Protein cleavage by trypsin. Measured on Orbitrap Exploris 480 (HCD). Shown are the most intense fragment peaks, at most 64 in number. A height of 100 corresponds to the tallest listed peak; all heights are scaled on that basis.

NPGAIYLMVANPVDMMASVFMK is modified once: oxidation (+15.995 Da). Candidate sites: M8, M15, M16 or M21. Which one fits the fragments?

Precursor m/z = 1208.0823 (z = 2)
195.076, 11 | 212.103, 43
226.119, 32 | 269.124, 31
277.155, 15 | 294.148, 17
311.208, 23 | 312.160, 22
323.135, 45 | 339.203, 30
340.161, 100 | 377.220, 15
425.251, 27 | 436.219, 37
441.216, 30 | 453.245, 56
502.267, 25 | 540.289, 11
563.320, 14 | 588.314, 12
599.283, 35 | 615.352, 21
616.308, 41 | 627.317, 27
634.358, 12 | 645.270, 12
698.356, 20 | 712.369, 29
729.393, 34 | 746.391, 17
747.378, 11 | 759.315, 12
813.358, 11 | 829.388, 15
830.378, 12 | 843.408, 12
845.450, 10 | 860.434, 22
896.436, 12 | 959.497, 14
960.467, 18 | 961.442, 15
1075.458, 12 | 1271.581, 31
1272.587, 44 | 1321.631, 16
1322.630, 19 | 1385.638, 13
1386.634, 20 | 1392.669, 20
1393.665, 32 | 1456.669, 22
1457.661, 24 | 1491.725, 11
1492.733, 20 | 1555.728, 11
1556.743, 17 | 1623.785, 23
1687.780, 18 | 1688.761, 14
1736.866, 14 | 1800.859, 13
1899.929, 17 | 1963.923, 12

Placement on M21 fits y3 at 441.216, y5 at 627.317 and y6 at 698.356; placement on M16 does not. The site that agrees with y3 at 441.216, y5 at 627.317 and y6 at 698.356 is M21 and not M15. Agreement with y3 at 441.216, y5 at 627.317 and y11 at 1271.581 is found for M21 but not for M8. The modified residue is M21: NPGAIYLMVANPVDMMASVFM(ox)K.

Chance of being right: 99%
Peak annotations: 294.15 is y2; 441.22 is y3; 540.29 is y4; 627.32 is y5; 698.36 is y6; 829.39 is y7; 1075.46 is y9; 1271.58 is y11; 1456.67 is y13; 1555.73 is y14; 212.10 is b2; 269.12 is b3; 340.16 is b4; 453.25 is b5; 616.31 is b6; 729.39 is b7; 860.43 is b8; 959.50 is b9; 377.22 is y3-CH4SO; 563.32 is y5-CH4SO; 634.36 is y6-CH4SO; 896.44 is y8-CH4SO; 1321.63 is y12-CH4SO; 1392.67 is y13-CH4SO; 1491.73 is y14-CH4SO; 195.08 is b2-NH3; 323.14 is b4-NH3; 436.22 is b5-NH3; 599.28 is b6-NH3; 712.37 is b7-NH3; 843.41 is b8-NH3; 425.25 is a5; 588.31 is a6; 226.12 is int. PGA; 277.16 is int. IY; 339.20 is int. PGAI; 502.27 is int. PGAIY; 615.35 is int. PGAIYL; 645.27 is int. PVDMMA; 1272.59 is y11 13C; 1322.63 is y12-CH4SO 13C; 1393.67 is y13-CH4SO 13C; 1457.66 is y13 13C; 1556.74 is y14 13C